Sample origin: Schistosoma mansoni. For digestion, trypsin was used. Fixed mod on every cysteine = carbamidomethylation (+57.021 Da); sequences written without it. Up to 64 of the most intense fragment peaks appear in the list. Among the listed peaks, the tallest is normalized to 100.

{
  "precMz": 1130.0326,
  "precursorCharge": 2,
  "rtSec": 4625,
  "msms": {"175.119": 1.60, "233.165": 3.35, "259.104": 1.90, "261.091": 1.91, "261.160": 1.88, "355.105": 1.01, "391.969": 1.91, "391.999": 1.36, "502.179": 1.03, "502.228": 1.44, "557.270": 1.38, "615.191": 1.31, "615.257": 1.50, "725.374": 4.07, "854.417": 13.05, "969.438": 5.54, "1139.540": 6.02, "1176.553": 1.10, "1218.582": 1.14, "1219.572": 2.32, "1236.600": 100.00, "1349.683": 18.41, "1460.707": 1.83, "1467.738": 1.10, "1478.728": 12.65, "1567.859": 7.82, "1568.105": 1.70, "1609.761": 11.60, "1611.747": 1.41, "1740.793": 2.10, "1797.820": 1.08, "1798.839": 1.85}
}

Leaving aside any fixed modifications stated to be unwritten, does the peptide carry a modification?
None.

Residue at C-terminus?
It is arginine (R).

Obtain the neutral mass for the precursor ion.
2258.051 Da; that is (m/z − 1.00728) times 2.

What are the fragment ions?
ion	m/z
y1	175.119
a2	233.165
internal-SNG	259.104
internal-ME	261.091
b2	261.160
b5-17	502.228
y5	725.374
y6	854.417
y7	969.438
y9	1139.540
y10-18	1218.582
y10-17	1219.572
y10	1236.600
y11	1349.683
y12-18	1460.707
y12	1478.728
y13	1609.761
y14	1740.793
y15	1797.820

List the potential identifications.
FLSNGMMELPGIDEQQFFR (almost certain, 99%)

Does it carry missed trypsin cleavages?
Missed cleavages: none.